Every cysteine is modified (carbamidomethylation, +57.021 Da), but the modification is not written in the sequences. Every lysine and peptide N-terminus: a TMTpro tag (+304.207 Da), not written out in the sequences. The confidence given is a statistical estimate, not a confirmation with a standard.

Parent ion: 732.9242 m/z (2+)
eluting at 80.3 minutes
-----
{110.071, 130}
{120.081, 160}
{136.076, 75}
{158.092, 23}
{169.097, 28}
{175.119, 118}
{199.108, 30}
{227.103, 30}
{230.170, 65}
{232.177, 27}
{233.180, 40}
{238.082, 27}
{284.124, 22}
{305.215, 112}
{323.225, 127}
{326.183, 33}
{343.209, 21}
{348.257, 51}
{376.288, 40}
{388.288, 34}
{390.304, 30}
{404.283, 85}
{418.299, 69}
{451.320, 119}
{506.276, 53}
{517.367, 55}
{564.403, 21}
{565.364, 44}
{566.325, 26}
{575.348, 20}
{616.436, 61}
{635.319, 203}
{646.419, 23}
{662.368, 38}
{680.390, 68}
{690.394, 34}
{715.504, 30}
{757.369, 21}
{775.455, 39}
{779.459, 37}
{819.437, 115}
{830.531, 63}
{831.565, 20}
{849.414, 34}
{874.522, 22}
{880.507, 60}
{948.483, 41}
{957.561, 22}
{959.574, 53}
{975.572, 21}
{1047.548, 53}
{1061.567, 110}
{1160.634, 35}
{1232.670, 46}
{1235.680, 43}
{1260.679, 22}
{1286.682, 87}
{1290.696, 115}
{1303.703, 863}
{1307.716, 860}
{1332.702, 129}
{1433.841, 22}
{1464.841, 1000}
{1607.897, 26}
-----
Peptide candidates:
1) VLVVDQ[+0.9840]LSMR, 99%
Monoisotopic mass: 1463.8342 Da; Precursor error: -0.3 ppm; Share of listed intensity explained: 34%; Backbone bonds with an ion: 7 of 9; Protein's organism: Rattus norvegicus
Peak annotations:
* 1464.84 = parent
* 635.32 = y5
* 175.12 = y1
* 305.22 = whole tag
* 1061.57 = y9
* 404.28 = b1
* 830.53 = b5
* 616.44 = b3
* 517.37 = b2
* 506.28 = y4
* 959.57 = b6
* 948.48 = y8
* 376.29 = a1
* 849.41 = y7
* 715.50 = b4
* 158.09 = y1-NH3

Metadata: The biological source of the sample is Rattus norvegicus. Sample details: material: hippocampus; time: aged (70 weeks old at start); tmt mix: ethanol gavage and water gavage rats; fraction: 3. Proteins were cut into peptides with trypsin. Measurements were performed with Q Exactive HF as the instrument.